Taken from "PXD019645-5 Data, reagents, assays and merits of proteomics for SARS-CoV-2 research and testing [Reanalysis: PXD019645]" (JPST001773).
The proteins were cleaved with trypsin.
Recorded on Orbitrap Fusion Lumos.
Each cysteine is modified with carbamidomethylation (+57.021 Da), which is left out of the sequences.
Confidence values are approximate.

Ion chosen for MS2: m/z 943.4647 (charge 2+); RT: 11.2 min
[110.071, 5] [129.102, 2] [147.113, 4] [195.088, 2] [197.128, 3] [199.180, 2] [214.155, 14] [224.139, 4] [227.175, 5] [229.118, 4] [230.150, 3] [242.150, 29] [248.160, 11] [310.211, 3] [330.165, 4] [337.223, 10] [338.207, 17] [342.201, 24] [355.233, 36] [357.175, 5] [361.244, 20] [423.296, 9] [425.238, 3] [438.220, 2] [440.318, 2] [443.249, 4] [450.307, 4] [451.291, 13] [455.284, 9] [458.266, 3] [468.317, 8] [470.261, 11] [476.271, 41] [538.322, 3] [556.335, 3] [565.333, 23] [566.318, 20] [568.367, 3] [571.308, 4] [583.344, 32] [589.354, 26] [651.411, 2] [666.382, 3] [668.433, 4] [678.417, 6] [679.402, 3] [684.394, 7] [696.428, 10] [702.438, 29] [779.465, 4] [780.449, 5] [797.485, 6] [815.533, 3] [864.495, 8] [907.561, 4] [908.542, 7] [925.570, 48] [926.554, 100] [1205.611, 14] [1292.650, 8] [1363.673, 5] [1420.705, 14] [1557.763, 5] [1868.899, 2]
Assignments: y_8 at 864.495, y_11 at 1205.611, y_12 at 1292.650, y_13 at 1363.673, y_14 at 1420.705, y_15 at 1557.763, imm. H at 110.071
Assignment: WAAHGASPEDFSLTLGAR - 90%
Formula: C84H124N24O26
Error: +1.6 ppm
Share of listed intensity explained: 8%
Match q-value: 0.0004
Stretches of unproven order: W1-A3, P8-D10, F11-R18